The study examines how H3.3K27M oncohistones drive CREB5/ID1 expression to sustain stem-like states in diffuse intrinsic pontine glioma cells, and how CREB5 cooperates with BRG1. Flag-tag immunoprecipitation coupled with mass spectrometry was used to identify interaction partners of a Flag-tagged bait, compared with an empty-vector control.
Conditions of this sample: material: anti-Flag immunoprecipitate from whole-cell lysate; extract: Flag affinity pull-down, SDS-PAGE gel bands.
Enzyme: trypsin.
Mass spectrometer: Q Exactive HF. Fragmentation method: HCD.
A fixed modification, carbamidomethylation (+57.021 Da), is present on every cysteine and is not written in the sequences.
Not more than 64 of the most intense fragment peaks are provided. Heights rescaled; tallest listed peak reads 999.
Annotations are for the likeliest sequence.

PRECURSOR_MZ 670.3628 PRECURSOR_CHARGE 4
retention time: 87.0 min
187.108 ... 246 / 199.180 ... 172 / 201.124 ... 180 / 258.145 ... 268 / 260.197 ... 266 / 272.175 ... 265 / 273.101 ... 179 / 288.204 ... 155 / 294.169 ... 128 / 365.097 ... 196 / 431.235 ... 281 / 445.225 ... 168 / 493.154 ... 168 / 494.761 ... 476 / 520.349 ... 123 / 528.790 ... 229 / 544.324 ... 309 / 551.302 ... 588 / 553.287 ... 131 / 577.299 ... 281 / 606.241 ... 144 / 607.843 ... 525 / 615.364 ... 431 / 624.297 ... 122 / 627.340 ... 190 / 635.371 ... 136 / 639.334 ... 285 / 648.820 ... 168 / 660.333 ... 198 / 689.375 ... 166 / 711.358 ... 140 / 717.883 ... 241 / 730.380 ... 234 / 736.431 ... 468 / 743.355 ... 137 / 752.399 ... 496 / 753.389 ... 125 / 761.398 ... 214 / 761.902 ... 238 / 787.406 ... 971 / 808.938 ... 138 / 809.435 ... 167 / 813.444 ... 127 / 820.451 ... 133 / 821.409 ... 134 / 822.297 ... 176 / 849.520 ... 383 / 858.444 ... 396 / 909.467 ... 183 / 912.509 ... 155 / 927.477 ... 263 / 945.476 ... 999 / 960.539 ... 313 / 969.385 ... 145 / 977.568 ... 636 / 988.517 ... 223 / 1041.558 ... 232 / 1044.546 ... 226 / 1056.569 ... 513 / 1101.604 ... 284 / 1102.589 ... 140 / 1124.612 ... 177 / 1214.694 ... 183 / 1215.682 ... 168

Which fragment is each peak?
431.235 [y3 +QQR]; 544.324 [y4 +L]; 615.364 [y5 +A]; 730.380 [y6 +D]; 787.406 [y7 +G]; 858.444 [y8 +A]; 945.476 [y9 +S]; 1044.546 [y10 +V]; 294.169 [b2 +RH]; 577.299 [b4 +PW]; 445.225 [b7 2+ +PTN]; 988.517 [b8 +V]; 494.761 [b8 2+]; 1101.604 [b9 +L]; 551.302 [b9 2+]; 1214.694 [b10 +L]; 607.843 [b10 2+]; 689.375 [b11 2+ +Y]; 717.883 [b12 2+ +G]; 761.398 [b13 2+ +S]; 1124.612 [b21 2+]; 927.477 [y9-H2O]; 187.108 [b3-H2O 2+]; 752.399 [b13-H2O 2+]; 808.938 [b14-H2O 2+]; 809.435 [b14-NH3 2+]; 201.124 [SL internal]; 258.145 [GSL internal]; 761.902 [b13 2+ iso1]

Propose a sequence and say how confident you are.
{"RHPWPTNVLLYGSLVSAGDALQQR": 0.99}

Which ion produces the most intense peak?
m/z 945.476 represents y9, namely the last 9 residues (SAGDALQQR), charge 1+.

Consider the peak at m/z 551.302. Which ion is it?
The ion b9 2+ gives the peak at m/z 551.302; it corresponds to the first 9 residues (RHPWPTNVL), charge 2+.

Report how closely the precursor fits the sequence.
A theoretical m/z of 670.3595 puts the error at +4.9 ppm.

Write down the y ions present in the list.
y3, y4, y5, y6, y7, y8, y9 and y10.